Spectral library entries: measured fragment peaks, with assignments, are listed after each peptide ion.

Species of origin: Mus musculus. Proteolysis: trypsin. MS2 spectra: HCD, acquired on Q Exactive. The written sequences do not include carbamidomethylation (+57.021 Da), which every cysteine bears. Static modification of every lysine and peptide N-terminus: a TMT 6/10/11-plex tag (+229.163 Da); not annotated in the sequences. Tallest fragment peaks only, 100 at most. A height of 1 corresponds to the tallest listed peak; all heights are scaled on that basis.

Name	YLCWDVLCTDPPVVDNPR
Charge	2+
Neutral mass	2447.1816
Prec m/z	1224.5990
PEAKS
100.093 <0.01>
102.055 <0.02>
106.011 <0.01>
107.136 <0.01>
107.495 <0.01>
109.494 <0.01>
110.072 <0.02>
115.087 <0.02>
120.081 <0.06>
136.076 <0.07> = imm(Y)
138.055 <0.06>
139.526 <0.01>
140.081 <0.02>
144.429 <0.02>
149.186 <0.01>
156.077 <0.01>
158.092 <0.02> = y_1-NH3
167.081 <0.08>
168.065 <0.02>
169.134 <0.02> = internal-PV-CO
175.119 <0.23> = y_1
176.160 <0.03>
185.092 <0.01>
186.087 <0.01>
186.153 <0.02>
188.160 <0.09>
195.076 <0.02>
197.129 <0.07> = internal-PV
212.103 <0.03> = internal-NP
212.139 <0.05>
223.071 <0.01>
229.167 <0.02>
230.170 <0.65> = tag ion
233.128 <0.02>
241.082 <0.01>
248.180 <0.01>
255.145 <0.05> = y_2-NH3
261.123 <0.02>
270.109 <0.02>
272.172 <0.15> = y_2
293.124 <0.01>
294.181 <0.06> = internal-PPV
297.156 <0.03>
298.591 <0.01>
324.214 <0.02>
358.336 <0.01>
365.237 <0.14> = a_1
368.205 <0.02> = y_3-H2O
369.188 <0.18> = y_3-NH3
376.275 <0.24>
386.215 <0.40> = y_3
393.107 <0.02>
393.231 <0.29> = b_1
407.228 <0.03>
442.301 <0.01>
450.234 <0.03>
475.345 <0.06>
478.323 <0.05> = a_2
483.957 <0.01>
488.781 <0.05>
501.246 <0.04> = y_4
506.318 <0.13> = b_2
508.278 <0.12> = internal-PPVVD
521.758 <0.02>
523.345 <0.05>
539.303 <0.02>
553.302 <0.07>
575.339 <0.02>
603.337 <0.02>
605.288 <0.02>
622.318 <0.06> = internal-PPVVDN
622.410 <0.02>
638.353 <0.06> = a_3
666.348 <0.16> = b_3
667.357 <0.20>
693.450 <0.02>
702.877 <0.16>
737.382 <0.02>
759.417 <0.03>
816.452 <0.02>
824.431 <0.03>
835.465 <0.02>
875.474 <0.05> = y_8-H2O
876.464 <0.08> = y_8-NH3
893.483 <1.00> = y_8
967.454 <0.35> = b_5
1034.549 <0.02>
1038.525 <0.02> = a_6
1066.524 <0.09> = b_6
1067.531 <0.09> = b_6 isotope
1179.611 <0.06> = b_7
1294.201 <0.02>
1437.683 <0.02>
1556.702 <0.06>
1876.403 <0.02>
2311.525 <0.02>
Probability: 99%

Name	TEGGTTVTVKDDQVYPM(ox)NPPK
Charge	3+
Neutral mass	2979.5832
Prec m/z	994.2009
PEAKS
136.076 <0.03> = imm(Y)
173.150 <0.04>
175.157 <0.05>
176.160 <0.06>
181.097 <0.06>
186.153 <0.04>
188.160 <0.08>
230.171 <0.74> = tag ion
245.096 <0.06> = internal-PM(ox)
248.181 <0.04>
285.695 <0.04> = y_3(2+)
287.192 <0.05>
295.140 <0.07>
301.244 <0.03>
303.223 <0.07> = a_1
313.245 <0.03>
331.144 <0.02>
331.218 <0.12> = b_1
359.139 <0.07> = internal-PM(ox)N
359.249 <0.03> = y_1-NH3
375.273 <0.03>
376.276 <0.83> = y_1
392.193 <0.02>
412.255 <0.03>
413.255 <0.05>
415.264 <0.04>
432.266 <0.06> = a_2
460.261 <0.20> = b_2
471.313 <0.05>
473.329 <0.38> = y_2
483.314 <0.03>
508.383 <0.03>
517.284 <0.07> = b_3
524.376 <0.02>
552.372 <0.13> = y_3-H2O
557.349 <0.07>
568.366 <0.02>
569.378 <0.03>
570.382 <1.00> = y_3
574.303 <0.05> = b_4
588.320 <0.03> = internal-KDD
608.371 <0.15>
647.358 <0.04> = a_5
659.393 <0.07>
667.398 <0.04> = y_4-NH3
675.351 <0.07> = b_5
684.425 <0.13> = y_4
716.925 <0.07> = b_10(2+)
758.389 <0.05> = b_6-H2O
767.466 <0.03> = y_5-CH4SO
773.938 <0.03>
774.437 <0.22> = b_11(2+)
776.399 <0.09> = b_6
782.954 <0.02>
783.449 <0.04>
788.433 <0.04>
796.461 <0.03>
809.940 <0.04>
815.447 <0.03>
822.946 <0.07> = b_12-H2O(2+)
831.452 <0.07> = y_5
831.952 <0.62> = b_12(2+)
840.463 <0.03>
840.962 <0.04>
847.479 <0.03>
857.459 <0.05> = b_7-H2O
864.514 <0.30> = y_6-CH4SO
874.468 <0.02>
875.467 <0.10> = b_7
881.984 <0.05>
886.976 <0.04> = b_13-H2O(2+)
887.465 <0.03> = b_13-NH3(2+)
895.487 <0.02>
895.982 <0.32> = b_13(2+)
916.494 <0.03>
922.510 <0.03>
923.513 <0.04>
928.511 <0.09> = y_6
931.518 <0.15>
936.506 <0.03> = b_14-H2O(2+)
945.515 <0.20> = b_14(2+)
958.504 <0.05> = b_8-H2O
967.527 <0.03>
972.871 <0.09> = parent-CH4SO(3+)
976.517 <0.06> = b_8
1004.541 <0.02>
1005.046 <0.04>
1013.049 <0.10>
1018.041 <0.02> = b_15-H2O(2+)
1027.047 <0.18> = b_15(2+)
1028.569 <0.04>
1057.577 <0.03> = b_9-H2O
1075.578 <0.05> = b_9
1174.614 <0.03>
1254.712 <0.03> = y_9-CH4SO
1380.740 <0.02>
1392.752 <0.03>
1505.762 <0.02>
1506.758 <0.03>
1507.773 <0.03>
Probability: 99%

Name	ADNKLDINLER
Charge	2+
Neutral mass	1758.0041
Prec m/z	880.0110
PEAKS
112.087 <0.08> = imm(R-NH3)
115.087 <0.03>
116.071 <0.07>
120.081 <0.06>
155.126 <0.02>
156.123 <0.08>
157.109 <0.03> = y_1-H2O
157.133 <0.03>
158.093 <0.11> = y_1-NH3
158.137 <0.05>
159.134 <0.05>
173.150 <0.03>
175.119 <0.67> = y_1
175.157 <0.02>
176.160 <0.03>
186.154 <0.08>
188.160 <0.11>
200.140 <0.02> = internal-IN-CO
215.139 <0.02>
228.135 <0.06> = internal-IN
230.171 <1.00> = tag ion
230.182 <0.03>
269.125 <0.03>
272.173 <0.02>
273.213 <0.09> = a_1
287.135 <0.03> = y_2-NH3
301.208 <0.11> = b_1
301.243 <0.13>
304.162 <0.02> = y_2
319.218 <0.02>
322.188 <0.15>
329.239 <0.14>
376.198 <0.14>
376.276 <0.07>
386.262 <0.04>
400.220 <0.06> = y_3-NH3
416.235 <0.37> = b_2
430.287 <0.05>
433.256 <0.02>
444.274 <0.02>
472.307 <0.05> = internal-NK
487.310 <0.09>
501.317 <0.02>
514.264 <0.03> = y_4-NH3
522.337 <0.02>
530.279 <0.02> = b_3
531.291 <0.06> = y_4
547.304 <0.02>
557.829 <0.02>
558.328 <0.35> = b_6(2+)
572.398 <0.02>
586.379 <0.02> = internal-KLD
600.395 <0.07>
614.868 <0.04> = b_7(2+)
615.372 <0.07> = y_8(2+)
627.349 <0.03> = y_5-NH3
644.373 <0.98> = y_5
657.896 <0.02>
664.381 <0.05>
671.891 <0.16> = b_8(2+)
672.395 <0.44> = y_9(2+)
700.420 <0.11> = internal-DNKL
714.936 <0.02>
728.445 <0.07>
728.931 <0.02>
729.908 <0.03> = y_10(2+)
742.375 <0.03> = y_6-NH3
759.403 <0.05> = y_6
792.954 <0.06> = b_10(2+)
793.455 <0.08> = b_10(2+) isotope
795.928 <0.06>
801.454 <0.03>
801.957 <0.07>
849.996 <0.07>
857.498 <0.05>
862.494 <0.02>
871.498 <0.16> = parent-NH3(2+)
887.536 <0.06> = b_4
902.400 <0.02>
958.524 <0.07>
960.530 <0.03>
1018.637 <0.02>
1115.648 <0.34> = b_6
1119.417 <0.02>
1169.677 <0.02>
1186.657 <0.05>
1188.670 <0.06>
1230.749 <0.02>
1342.781 <0.03> = b_8
1343.785 <0.10> = y_9
1427.778 <0.02>
1429.782 <0.02>
1430.650 <0.02>
1458.802 <0.02> = y_10
1460.804 <0.02>
1566.832 <0.02>
1583.870 <0.02>
1584.886 <0.07>
1600.873 <0.03>
1601.894 <0.17>
Probability: 99%